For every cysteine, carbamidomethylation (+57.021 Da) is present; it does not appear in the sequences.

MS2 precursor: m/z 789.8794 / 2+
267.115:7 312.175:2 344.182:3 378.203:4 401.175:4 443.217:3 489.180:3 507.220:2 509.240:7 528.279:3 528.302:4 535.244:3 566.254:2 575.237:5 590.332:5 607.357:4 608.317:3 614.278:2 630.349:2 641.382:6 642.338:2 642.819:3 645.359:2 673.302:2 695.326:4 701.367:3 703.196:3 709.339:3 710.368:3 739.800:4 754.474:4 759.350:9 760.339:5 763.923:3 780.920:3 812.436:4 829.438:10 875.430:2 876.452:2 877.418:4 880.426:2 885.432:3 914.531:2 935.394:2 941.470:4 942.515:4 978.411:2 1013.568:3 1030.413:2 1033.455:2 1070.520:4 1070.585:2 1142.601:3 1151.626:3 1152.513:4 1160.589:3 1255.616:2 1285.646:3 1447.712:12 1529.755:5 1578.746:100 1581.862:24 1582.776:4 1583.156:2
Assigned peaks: 528.279 [y4], 378.203 [y6++ +LN], 812.436 [y7 +G], 941.470 [y8 +E], 1070.520 [y9 +E], 642.819 [y10++ +K[hydroxyisobutyryl]], 1447.712 [y11 +Y], 509.240 [b3 +MYK[hydroxyisobutyryl]], 1033.455 [b8-H2O], 267.115 [a2], 1578.746 [precursor]
What it could be:
1) MYK[hydroxyisobutyryl]EEGLNAFYK: uncertain, 40%
Measured neutral mass: 1577.744 Da

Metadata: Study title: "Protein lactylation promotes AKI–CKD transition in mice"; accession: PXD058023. The sample under study is from Mus musculus. Sample conditions: material: kidney. The proteins underwent trypsin digestion. Instrument of acquisition: timsTOF Pro. Processing: isotope clusters collapsed and converted to charge 1; other peaks left as measured.